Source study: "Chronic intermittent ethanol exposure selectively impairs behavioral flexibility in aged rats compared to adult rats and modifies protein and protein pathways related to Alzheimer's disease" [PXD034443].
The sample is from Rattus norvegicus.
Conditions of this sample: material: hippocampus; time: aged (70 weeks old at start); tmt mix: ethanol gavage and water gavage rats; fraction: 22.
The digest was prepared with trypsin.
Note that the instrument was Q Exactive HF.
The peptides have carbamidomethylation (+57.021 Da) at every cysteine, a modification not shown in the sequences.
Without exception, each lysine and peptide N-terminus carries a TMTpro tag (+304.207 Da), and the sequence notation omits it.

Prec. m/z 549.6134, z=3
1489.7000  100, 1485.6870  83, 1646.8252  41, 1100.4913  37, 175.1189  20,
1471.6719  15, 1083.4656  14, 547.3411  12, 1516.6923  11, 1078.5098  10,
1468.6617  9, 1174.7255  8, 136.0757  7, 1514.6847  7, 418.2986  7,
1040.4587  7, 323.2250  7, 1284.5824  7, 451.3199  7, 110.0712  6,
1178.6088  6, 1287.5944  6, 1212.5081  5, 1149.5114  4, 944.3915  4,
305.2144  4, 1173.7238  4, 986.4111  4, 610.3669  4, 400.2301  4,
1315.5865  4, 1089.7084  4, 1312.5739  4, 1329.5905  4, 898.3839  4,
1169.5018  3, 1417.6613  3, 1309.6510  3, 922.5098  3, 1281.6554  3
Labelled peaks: 175.1189 is y1 | 1078.5098 is y9 | 418.2986 is b1 | 1178.6088 is b8 | 1309.6510 is b9 | 1212.5081 is y10-NH3 | 1281.6554 is a9 | 1646.8252 is parent | 136.0757 is immonium Y | 305.2144 is intact tag
Suggested sequence: LEPNAQAQMYR plus a sodium ion in place of a proton (+21.982 Da), site not determined 40%; else none of these 60%